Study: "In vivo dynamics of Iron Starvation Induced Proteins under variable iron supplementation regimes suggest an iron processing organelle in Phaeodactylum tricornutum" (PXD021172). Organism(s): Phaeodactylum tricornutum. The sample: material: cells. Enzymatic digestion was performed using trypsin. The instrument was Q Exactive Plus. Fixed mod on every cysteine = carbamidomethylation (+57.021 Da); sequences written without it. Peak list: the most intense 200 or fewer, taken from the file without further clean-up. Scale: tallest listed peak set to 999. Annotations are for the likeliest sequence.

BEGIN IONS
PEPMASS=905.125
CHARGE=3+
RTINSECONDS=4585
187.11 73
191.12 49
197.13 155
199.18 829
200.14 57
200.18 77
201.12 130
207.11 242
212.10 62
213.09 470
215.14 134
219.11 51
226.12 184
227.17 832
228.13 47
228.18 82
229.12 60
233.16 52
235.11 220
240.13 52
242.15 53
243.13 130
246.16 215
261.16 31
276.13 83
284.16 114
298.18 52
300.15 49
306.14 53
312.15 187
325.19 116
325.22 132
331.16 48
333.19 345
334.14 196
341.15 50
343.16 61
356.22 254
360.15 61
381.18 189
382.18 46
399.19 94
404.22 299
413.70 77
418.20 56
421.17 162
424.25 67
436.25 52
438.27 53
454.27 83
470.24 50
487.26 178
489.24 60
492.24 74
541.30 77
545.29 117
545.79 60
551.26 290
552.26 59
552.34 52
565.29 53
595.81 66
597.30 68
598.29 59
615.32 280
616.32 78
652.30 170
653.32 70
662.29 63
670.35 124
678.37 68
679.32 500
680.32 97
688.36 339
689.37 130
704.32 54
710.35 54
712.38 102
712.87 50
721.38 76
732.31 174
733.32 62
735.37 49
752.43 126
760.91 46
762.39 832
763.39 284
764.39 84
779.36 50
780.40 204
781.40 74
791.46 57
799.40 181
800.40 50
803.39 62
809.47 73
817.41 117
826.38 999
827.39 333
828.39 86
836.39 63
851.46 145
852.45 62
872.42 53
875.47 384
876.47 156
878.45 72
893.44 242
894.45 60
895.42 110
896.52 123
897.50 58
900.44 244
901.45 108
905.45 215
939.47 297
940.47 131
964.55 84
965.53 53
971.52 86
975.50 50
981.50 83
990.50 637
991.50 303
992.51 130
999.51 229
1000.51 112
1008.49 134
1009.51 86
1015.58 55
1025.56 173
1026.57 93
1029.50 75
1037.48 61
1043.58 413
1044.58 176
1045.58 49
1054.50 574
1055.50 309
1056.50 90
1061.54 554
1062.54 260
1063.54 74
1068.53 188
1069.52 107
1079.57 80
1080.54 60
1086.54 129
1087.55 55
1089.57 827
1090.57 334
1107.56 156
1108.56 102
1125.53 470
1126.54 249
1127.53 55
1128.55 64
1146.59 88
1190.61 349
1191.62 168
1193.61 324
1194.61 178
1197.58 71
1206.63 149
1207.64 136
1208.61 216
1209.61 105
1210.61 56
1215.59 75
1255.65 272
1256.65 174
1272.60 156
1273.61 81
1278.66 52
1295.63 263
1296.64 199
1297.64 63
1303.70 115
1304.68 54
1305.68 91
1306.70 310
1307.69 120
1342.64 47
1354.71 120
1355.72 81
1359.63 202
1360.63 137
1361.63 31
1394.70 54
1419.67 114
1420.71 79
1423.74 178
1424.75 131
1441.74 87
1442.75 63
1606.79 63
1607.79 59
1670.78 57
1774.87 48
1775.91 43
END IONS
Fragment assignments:
y2 +AR: 246.16
y3 +S: 333.19
y4 +A: 404.22
y5 +M[+15.9949]: 551.26
y5 2+: 276.13
y6 +Q: 679.32
y7 +F: 826.38
y7 2+: 413.70
y8 +I: 939.47
y8 2+: 470.24
y9 +D: 1054.50
y10 +A: 1125.53
y11 +F: 1272.60
y12 +S: 1359.63
y15 +PDV: 1670.78
b2 +LL: 227.17
b3 +E: 356.22
b5 +PV: 552.34
b7 +KE: 809.47
b9 +SF: 1043.58
b11 +PD: 1255.65
b12 +V: 1354.71
b13 +S: 1441.74
b13 2+: 721.38
b16 +FAD: 1774.87
y5-CH4SO: 487.26
y6-CH4SO: 615.32
y6-NH3: 662.29
y6-H2O 2+: 331.16
y7-CH4SO: 762.39
y8-CH4SO: 875.47
y9-CH4SO: 990.50
y9-NH3: 1037.48
y10-CH4SO: 1061.54
y11-CH4SO: 1208.61
y12-CH4SO: 1295.63
y13-CH4SO: 1394.70
y15-CH4SO: 1606.79
b7-H2O: 791.46
b9-H2O: 1025.56
b13-H2O: 1423.74
b13-H2O 2+: 712.38
b13-NH3 2+: 712.87
a2: 199.18
a9: 1015.58
ADI internal: 300.15
SFA internal: 306.14
PDV internal: 312.15
PVK internal: 325.22
FAD internal: 334.14
FPD internal: 360.15
PDVS internal: 399.19
SFAD internal: 421.17
KESF internal: 492.24
PVKES internal: 541.30
PVKESF internal: 688.36
a2 isotope: 200.18
b2 isotope: 228.18
y5 isotope: 552.26
y6-CH4SO isotope: 616.32
y6 isotope: 680.32
PVKESF internal isotope: 689.37
y7-CH4SO isotope: 763.39
y7 isotope: 827.39
y7 2nd isotope: 828.39
y8-CH4SO isotope: 876.47
y8 isotope: 940.47
y9-CH4SO isotope: 991.50
y9-CH4SO 2nd isotope: 992.51
b9-H2O isotope: 1026.57
b9 isotope: 1044.58
b9 2nd isotope: 1045.58
y9 isotope: 1055.50
y9 2nd isotope: 1056.50
y10-CH4SO isotope: 1062.54
y10-CH4SO 2nd isotope: 1063.54
y10 isotope: 1126.54
y10 2nd isotope: 1127.53
y11-CH4SO isotope: 1209.61
y11-CH4SO 2nd isotope: 1210.61
b11 isotope: 1256.65
y11 isotope: 1273.61
y12-CH4SO isotope: 1296.64
y12-CH4SO 2nd isotope: 1297.64
b12 isotope: 1355.72
y12 isotope: 1360.63
y12 2nd isotope: 1361.63
b13-H2O isotope: 1424.75
b13 isotope: 1442.75
y15-CH4SO isotope: 1607.79
Potential peptides: {"LLEPVKESFPDVSFADIFQM[+15.9949]ASAR": "99%"}
Modifications: oxidation on M20
Theoretical neutral mass: 2712.3469 Da
Bonds covered: 17 of 23
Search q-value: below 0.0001
Precursor neutral mass: 2712.353 Da
Residues the ladder does not order: P4-V5, K6-E7, S8-F9, P10-D11, A23-R24